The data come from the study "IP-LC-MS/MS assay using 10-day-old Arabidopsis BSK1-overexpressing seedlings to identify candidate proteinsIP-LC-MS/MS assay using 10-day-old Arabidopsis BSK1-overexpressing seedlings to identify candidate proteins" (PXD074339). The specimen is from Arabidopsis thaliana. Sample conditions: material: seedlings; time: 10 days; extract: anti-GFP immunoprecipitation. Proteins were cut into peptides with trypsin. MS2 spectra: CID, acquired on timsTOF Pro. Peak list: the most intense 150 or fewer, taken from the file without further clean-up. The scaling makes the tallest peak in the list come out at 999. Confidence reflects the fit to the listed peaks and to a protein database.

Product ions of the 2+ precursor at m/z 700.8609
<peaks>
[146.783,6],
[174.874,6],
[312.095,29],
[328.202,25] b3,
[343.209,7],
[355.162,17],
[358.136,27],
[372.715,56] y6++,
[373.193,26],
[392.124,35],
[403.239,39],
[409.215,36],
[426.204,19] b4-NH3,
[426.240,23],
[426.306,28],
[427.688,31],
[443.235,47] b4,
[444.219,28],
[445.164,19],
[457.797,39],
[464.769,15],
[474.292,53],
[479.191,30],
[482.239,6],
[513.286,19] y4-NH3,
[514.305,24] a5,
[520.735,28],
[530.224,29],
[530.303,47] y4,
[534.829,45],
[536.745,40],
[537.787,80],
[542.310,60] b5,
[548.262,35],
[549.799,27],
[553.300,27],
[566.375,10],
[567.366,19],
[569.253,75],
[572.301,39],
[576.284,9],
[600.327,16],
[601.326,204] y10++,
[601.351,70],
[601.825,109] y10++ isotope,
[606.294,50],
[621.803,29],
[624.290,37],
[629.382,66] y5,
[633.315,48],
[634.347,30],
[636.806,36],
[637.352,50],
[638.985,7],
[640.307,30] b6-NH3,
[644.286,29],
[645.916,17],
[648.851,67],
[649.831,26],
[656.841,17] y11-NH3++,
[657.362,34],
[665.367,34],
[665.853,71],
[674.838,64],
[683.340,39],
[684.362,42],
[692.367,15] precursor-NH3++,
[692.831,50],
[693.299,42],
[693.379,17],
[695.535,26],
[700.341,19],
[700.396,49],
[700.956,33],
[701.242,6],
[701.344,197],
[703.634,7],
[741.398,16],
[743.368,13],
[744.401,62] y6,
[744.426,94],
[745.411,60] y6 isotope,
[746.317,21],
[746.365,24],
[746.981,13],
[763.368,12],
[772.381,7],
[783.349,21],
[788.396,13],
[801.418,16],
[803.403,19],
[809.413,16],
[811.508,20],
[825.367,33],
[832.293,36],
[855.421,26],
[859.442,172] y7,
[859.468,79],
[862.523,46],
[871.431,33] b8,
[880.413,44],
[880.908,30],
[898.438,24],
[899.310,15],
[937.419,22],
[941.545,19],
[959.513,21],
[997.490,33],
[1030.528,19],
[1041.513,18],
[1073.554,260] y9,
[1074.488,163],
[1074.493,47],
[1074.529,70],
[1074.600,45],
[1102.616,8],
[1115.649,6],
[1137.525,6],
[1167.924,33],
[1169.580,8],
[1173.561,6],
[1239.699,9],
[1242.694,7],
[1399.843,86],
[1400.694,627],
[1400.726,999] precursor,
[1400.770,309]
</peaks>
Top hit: AQKDVDDVNLQR (prob. 0.90)
Modifications: none; Formula: C57H97N19O22; Monoisotopic mass: 1399.7056 Da; Error: +1.2 ppm; Bonds covered: 7 of 11; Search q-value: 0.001